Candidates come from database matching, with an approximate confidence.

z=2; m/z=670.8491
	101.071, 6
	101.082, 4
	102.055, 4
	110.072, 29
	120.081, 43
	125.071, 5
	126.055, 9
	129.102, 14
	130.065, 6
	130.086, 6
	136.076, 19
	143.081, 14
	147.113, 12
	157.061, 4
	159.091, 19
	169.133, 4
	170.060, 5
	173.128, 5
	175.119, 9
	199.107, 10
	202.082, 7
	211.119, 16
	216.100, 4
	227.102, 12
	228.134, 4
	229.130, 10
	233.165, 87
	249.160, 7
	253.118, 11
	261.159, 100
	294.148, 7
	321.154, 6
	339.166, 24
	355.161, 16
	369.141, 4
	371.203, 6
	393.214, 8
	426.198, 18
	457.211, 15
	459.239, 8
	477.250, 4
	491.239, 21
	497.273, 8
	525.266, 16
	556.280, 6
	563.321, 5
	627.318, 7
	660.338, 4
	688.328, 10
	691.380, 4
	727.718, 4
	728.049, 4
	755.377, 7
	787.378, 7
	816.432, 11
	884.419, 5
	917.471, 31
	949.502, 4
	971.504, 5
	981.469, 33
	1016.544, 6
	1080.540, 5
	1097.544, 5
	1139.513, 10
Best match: IFVPEQAVYM(ox)K, 0.99
Mods: oxidation on M10
Molecular formula: C63H97N13O17S
Precursor mass error: -0.7 ppm
Intensity explained: 66%
Cleavages seen: 9 of 10
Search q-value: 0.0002
Fragment assignments:
ion	m/z
immonium Q	101.071
immonium E	102.055
immonium F	120.081
y1-H2O	129.102
y1-NH3	130.086
immonium Y	136.076
y1	147.113
int PE-CO	199.107
int PE	227.102
a2	233.165
b2	261.159
y2	294.148
int PEQ	355.161
y3-CH4SO	393.214
int PEQA	426.198
y3	457.211
y8-CH4SO²⁺	459.239
y8²⁺	491.239
int PEQAV	525.266
y4	556.280
y5-CH4SO	563.321
y5	627.318
int PEQAVY	688.328
y6-CH4SO	691.380
y6	755.377
y7	884.419
y8-CH4SO	917.471
y8	981.469
y9-CH4SO	1016.544
y9	1080.540

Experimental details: Organism(s): Drosophila melanogaster. The digest was prepared with trypsin. Note that the data were acquired on Q Exactive with HCD fragmentation.